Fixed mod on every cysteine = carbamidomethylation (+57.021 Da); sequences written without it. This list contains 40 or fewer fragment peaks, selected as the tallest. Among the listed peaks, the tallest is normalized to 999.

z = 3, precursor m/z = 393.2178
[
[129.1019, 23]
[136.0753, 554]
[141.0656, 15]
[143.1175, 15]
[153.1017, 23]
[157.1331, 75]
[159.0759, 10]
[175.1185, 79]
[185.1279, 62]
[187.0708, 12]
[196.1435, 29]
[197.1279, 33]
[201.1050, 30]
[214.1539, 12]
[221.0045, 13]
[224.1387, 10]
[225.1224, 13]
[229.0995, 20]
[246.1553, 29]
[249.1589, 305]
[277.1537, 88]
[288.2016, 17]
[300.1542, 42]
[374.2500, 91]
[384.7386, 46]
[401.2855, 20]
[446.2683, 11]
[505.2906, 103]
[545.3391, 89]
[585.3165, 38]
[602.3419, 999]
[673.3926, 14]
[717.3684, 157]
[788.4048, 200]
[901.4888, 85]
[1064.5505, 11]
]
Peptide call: LYLADPMKAR - 99%
Share of listed intensity explained: 89%
Neutral mass: 1176.632 Da
Order not fixed by the main ion series: none
What each peak is:
m/z 602.3419: y5
m/z 136.0753: immonium Y
m/z 249.1589: a2
m/z 788.4048: y7
m/z 717.3684: y6
m/z 505.2906: y4
m/z 374.2500: y3
m/z 277.1537: b2
m/z 901.4888: y8
m/z 175.1185: y1
m/z 157.1331: int. LA-CO
m/z 185.1279: int. LA
m/z 300.1542: int. LAD
m/z 585.3165: y5-NH3
m/z 201.1050: int. PM-CO
m/z 246.1553: y2
m/z 229.0995: int. PM
m/z 187.0708: int. AD
m/z 1064.5505: y9
m/z 159.0759: int. AD-CO

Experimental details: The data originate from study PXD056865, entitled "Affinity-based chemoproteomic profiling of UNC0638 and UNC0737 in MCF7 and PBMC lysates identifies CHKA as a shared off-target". This sample is of Homo sapiens origin. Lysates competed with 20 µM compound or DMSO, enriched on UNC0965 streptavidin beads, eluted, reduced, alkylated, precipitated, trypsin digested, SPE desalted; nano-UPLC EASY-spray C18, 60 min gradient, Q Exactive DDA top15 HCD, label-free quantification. Experimental condition: strain: peripheral blood mononuclear cells; material: whole cell lysate; extract: affinity pull-down on immobilised UNC0965 (biotinylated UNC0638). The protease here was trypsin. What were the spectra measured on? Q Exactive. The peak lists were processed by MaxQuant, which moves fragments of known charge to their 1+ m/z.